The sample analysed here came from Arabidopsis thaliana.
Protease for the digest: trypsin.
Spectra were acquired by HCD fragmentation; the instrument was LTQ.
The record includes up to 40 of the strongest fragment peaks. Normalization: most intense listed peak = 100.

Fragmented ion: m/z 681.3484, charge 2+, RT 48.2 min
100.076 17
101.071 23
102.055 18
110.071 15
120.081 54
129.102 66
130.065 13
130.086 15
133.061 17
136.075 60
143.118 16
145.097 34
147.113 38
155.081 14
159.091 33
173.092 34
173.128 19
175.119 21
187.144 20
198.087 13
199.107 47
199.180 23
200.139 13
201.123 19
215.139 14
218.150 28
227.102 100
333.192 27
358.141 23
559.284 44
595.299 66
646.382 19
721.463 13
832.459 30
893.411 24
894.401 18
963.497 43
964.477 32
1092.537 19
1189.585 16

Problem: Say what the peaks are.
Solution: 147.11 y1 +K; 218.15 y2 +A; 646.38 y6; 832.46 y7 +W; 963.50 y8 +M; 1092.54 y9 +E; 1189.59 y10 +P; 595.30 y10^2; 173.09 b2 +AT; 129.10 y1-H2O; 130.09 y1-NH3; 200.14 y2-H2O; 201.12 y2-NH3; 155.08 b2-H2O; 145.10 a2; 358.14 internal-PEM; 102.06 Imm-E; 159.09 Imm-W

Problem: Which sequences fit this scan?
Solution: ATPEMWSDLIAK 0.90

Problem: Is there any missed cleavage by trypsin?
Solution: No.

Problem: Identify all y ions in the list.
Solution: y1, y2, y6, y7, y8, y9 and y10.